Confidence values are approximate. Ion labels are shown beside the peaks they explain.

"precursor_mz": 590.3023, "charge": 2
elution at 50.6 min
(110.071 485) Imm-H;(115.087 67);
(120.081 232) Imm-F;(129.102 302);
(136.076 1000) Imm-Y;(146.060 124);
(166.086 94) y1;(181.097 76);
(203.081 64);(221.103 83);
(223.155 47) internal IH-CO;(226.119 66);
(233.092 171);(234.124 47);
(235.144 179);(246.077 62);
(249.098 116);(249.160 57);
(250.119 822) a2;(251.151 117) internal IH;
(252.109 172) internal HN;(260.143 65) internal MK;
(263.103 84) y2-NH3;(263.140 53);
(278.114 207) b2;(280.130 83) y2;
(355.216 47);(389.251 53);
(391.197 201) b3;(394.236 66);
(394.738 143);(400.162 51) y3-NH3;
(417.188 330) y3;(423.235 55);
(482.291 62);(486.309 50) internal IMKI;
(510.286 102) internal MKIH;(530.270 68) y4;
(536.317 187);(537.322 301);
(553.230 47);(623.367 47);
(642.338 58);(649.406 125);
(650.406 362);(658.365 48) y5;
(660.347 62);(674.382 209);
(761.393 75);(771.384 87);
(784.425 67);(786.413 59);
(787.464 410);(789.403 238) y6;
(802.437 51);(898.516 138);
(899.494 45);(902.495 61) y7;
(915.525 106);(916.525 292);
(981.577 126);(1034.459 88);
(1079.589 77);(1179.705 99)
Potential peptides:
* NYIMKIHNF	confident
Modified residues: none | Calculated mass: 1178.5906 Da | Matched intensity: 48% | Backbone bonds with an ion: 7 of 8 | Protein match: Activity-dependent neuroprotector homeobox protein (ADNP, Q9H2P0) | Residues: 479-487 | Protein's organism: Homo sapiens | Observed mass: 1178.590 Da

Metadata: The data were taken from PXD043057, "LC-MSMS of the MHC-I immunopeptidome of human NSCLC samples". Source organism: Homo sapiens. The sample: material: lung tumor tissue; clinical group: non-small cell lung carcinoma; extract: MHC class I immunoprecipitation (W6/32), eluted peptides. Peptides analyzed as is, no protease digest. The data come from orbitrap.